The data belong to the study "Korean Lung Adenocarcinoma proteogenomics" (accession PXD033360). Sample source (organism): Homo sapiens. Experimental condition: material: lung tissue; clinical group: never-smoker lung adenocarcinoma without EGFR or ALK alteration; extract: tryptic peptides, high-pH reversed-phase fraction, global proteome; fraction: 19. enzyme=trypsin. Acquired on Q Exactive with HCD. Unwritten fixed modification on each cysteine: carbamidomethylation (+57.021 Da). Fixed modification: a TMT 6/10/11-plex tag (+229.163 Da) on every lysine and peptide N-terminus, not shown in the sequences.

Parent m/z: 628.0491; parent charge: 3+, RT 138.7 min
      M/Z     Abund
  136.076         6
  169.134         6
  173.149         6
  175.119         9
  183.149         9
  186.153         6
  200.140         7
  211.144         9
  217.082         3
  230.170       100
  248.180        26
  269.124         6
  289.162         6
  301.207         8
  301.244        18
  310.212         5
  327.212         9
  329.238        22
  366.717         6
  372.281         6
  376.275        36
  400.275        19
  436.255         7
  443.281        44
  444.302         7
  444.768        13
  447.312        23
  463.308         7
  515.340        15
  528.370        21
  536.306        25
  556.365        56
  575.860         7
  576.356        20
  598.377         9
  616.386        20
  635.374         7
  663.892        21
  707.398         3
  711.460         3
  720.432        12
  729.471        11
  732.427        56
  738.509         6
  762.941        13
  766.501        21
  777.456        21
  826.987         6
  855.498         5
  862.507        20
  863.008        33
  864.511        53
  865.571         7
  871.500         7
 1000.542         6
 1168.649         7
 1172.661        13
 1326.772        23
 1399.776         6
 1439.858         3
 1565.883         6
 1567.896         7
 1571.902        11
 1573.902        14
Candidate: VNLPIVERPVCK, 0.95
Modified residues: only the fixed ones
Molecular formula: C79[13C]8H150N20[15N]2O21S
Calculated monoisotopic mass: 1881.1276 Da
Error: -1.1 ppm
Matched intensity: 56%
Bonds covered: 10 of 11
Cleavage: one end was not made by the enzyme
Residues whose order the peaks leave open: P4-I5
Fragment annotation: 183.149 int. LP-CO, 211.144 int. LP, 230.170 intact tag, 301.244 a1, 310.212 int. PIV, 329.238 b1, 366.717 y4^2+, 376.275 y1, 436.255 y5-NH3^2+, 443.281 b2, 444.768 y5^2+, 528.370 a3, 536.306 y2, 556.365 b3, 575.860 b8^2+, 635.374 y3, 663.892 y9^2+, 720.432 y10^2+, 732.427 y4, 738.509 a5, 766.501 b5, 777.456 y11^2+, 865.571 b6, 871.500 y5-NH3, 1000.542 y6-NH3, 1326.772 y9, 1439.858 y10